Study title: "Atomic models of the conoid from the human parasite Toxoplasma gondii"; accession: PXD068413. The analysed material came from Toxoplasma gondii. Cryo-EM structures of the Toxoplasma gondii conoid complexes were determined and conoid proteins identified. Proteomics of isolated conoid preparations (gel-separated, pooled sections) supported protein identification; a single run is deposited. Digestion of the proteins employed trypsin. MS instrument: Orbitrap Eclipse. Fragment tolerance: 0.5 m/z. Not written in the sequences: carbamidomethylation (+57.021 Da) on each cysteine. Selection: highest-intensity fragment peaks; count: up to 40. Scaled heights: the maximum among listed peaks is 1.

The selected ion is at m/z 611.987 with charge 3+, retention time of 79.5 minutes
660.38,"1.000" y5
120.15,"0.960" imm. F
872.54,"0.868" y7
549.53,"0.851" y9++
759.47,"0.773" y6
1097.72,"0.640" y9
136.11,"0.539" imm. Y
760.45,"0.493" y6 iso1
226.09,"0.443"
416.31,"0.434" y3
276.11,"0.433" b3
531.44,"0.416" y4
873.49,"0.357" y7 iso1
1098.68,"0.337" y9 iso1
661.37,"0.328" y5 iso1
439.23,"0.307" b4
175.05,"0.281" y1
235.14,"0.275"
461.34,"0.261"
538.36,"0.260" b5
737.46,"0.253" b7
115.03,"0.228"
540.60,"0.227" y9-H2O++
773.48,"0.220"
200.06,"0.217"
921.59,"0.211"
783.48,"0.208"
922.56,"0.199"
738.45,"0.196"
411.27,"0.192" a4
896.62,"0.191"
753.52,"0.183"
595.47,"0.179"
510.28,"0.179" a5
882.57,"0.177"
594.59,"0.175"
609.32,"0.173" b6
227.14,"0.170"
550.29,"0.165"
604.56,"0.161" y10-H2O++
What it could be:
1. AGFYVAQPQLVEDLQR	99%
Mods: none
Molecular formula: C83H128N22O25
Calculated mass: 1832.9421 Da
Explained intensity: 74%
Bonds covered: 11 of 15
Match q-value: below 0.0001
From protein: Serine/threonine-protein phosphatase (TGME49_269460, S8G9D7)
Species: Toxoplasma gondii
Order not shown by the fragments: A1-F3, P8-Q9, L14-Q15